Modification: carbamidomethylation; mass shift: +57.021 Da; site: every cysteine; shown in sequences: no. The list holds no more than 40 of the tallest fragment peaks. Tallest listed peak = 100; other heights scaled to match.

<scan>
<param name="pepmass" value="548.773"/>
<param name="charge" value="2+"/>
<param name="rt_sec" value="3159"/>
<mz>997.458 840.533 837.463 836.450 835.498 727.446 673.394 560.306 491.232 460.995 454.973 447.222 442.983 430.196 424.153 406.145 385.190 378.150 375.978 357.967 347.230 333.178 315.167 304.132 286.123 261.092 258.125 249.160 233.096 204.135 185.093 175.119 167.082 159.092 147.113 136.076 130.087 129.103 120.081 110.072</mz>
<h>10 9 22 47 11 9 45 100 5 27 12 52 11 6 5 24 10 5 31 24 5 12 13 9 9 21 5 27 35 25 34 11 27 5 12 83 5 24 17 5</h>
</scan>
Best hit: EMYIINEGK
Estimated confidence: firm, 99%
PTMs: none | Calculated monoisotopic mass: 1095.5270 Da | Protein's organism: Homo sapiens | Neutral mass: 1095.531 Da | Residues the ladder does not order: E1-M2
Fragment matches: 129.103 [y1-H2O]; 130.087 [y1-NH3]; 136.076 [Imm-Y]; 147.113 [y1]; 204.135 [y2]; 233.096 [a2]; 261.092 [b2]; 315.167 [y3-H2O]; 333.178 [y3]; 406.145 [b3-H2O]; 424.153 [b3]; 430.196 [y4-NH3]; 447.222 [y4]; 560.306 [y5]; 673.394 [y6]; 836.450 [y7]

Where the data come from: Organism: Homo sapiens. Digestion enzyme: trypsin. How were the ions fragmented? By HCD.